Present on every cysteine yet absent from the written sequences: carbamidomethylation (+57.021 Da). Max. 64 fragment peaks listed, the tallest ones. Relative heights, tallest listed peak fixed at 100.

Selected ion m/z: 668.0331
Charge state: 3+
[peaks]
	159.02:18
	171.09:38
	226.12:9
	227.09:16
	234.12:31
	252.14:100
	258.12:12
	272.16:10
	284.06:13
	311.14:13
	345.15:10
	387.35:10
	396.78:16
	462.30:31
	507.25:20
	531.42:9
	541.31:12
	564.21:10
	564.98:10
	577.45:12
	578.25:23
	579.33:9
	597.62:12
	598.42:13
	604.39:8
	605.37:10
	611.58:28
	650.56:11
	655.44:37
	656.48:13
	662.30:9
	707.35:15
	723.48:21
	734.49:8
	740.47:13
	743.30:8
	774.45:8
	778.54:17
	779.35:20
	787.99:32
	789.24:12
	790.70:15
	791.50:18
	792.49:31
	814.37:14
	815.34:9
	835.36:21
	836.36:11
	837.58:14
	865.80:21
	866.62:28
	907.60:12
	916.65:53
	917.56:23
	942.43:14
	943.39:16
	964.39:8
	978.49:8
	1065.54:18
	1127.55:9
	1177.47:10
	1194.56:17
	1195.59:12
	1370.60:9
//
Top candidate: GITGVEDK[+8.0142]ESWHGK[+8.0142]PLPK[+8.0142]
Confidence: very strong, 99%
Chemical formula: C71[13C]18H140N18[15N]6O27
Theoretical neutral mass: 2001.0746 Da
Matched intensity: 54%
Species: Homo sapiens
Peak identities: immonium W = 159.02; b_2 = 171.09; y_2-H2O = 234.12; y_2 = 252.14; b_3 = 272.16; b_4-H2O = 311.14; y_7 2+ = 396.78; y_4 = 462.30; y_5 = 598.42; y_16 3+ = 611.58; y_6 = 655.44; y_6 13C = 656.48; precursor-H2O 3+ = 662.30; y_12 2+ = 723.48; y_7-H2O = 774.45; y_13 2+ = 787.99; y_7 = 792.49; y_14 2+ = 837.58; y_15 2+ = 865.80; y_16-H2O 2+ = 907.60; y_16 2+ = 916.65; y_8 = 978.49; y_9 = 1065.54; y_10 = 1194.56; y_10 13C = 1195.59

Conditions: The sample was sourced from Homo sapiens. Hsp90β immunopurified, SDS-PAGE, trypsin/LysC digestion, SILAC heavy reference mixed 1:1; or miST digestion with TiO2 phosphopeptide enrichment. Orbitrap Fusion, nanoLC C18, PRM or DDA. Note that the instrument was Orbitrap Fusion. MS2 resolution: low (0.5 m/z tolerance).